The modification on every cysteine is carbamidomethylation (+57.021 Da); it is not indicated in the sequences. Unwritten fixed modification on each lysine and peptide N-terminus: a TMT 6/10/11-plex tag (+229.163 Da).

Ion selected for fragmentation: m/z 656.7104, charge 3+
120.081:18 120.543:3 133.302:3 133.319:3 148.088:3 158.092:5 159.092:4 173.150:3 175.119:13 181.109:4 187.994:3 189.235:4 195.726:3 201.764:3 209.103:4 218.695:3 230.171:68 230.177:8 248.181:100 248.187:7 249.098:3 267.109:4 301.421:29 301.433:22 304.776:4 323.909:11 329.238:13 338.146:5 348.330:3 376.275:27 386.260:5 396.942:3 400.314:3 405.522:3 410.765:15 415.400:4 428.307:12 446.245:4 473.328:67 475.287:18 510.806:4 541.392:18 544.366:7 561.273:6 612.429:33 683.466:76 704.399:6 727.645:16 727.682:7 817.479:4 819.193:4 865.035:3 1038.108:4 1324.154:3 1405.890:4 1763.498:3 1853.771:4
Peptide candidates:
1. VVLAAHEAMLCAPK (prob. 0.99)
Mods: only the fixed ones
Elemental formula: C82[13C]8H152N20[15N]2O22S2
Calculated monoisotopic mass: 1967.1102 Da
Precursor mass error: -0.4 ppm
Explained intensity: 54%
Cleavages seen: 13 of 13
From protein: TRPM8 channel-associated factor 2 (Tcaf2, Q921K8)
Protein positions: 269-282
Protein's organism: Mus musculus
Residues the ladder does not order: none
Ion assignments:
120.081 18 n/a
120.543 3 n/a
133.302 3 n/a
133.319 3 n/a
148.088 3 n/a
158.092 5 n/a
159.092 4 n/a
173.150 3 n/a
175.119 13 n/a
181.109 4 AH-CO internal
187.994 3 n/a
189.235 4 n/a
195.726 3 n/a
201.764 3 n/a
209.103 4 AH internal
218.695 3 n/a
230.171 68 intact tag
230.177 8 n/a
248.181 100 n/a
248.187 7 n/a
249.098 3 HE-H2O internal
267.109 4 HE internal
301.421 29 n/a
301.433 22 n/a
304.776 4 n/a
323.909 11 n/a
329.238 13 b1
338.146 5 AHE internal
348.330 3 n/a
376.275 27 y1
386.260 5 n/a
396.942 3 n/a
400.314 3 a2
405.522 3 n/a
410.765 15 b6++
415.400 4 n/a
428.307 12 b2
446.245 4 n/a
473.328 67 y2
475.287 18 b7++
510.806 4 b8++
541.392 18 b3
544.366 7 y3
561.273 6 n/a
612.429 33 b4
683.466 76 b5
704.399 6 y4
727.645 16 n/a
727.682 7 n/a
817.479 4 y5
819.193 4 n/a
865.035 3 n/a
1038.108 4 n/a
1324.154 3 n/a
1405.890 4 n/a
1763.498 3 n/a
1853.771 4 n/a

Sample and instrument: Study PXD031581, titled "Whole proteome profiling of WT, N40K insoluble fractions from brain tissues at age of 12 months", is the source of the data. Taxonomy: Mus musculus. Sample details: run type: fraction series; material: hippocampus; time: 12 months of age; extract: RIPA-insoluble fraction (8 M urea, 2% SDS); tmt mix: wild type and N40K transgenic; fraction: 32. The peptides come from proteins digested with trypsin. These are HCD spectra acquired on Q Exactive HF.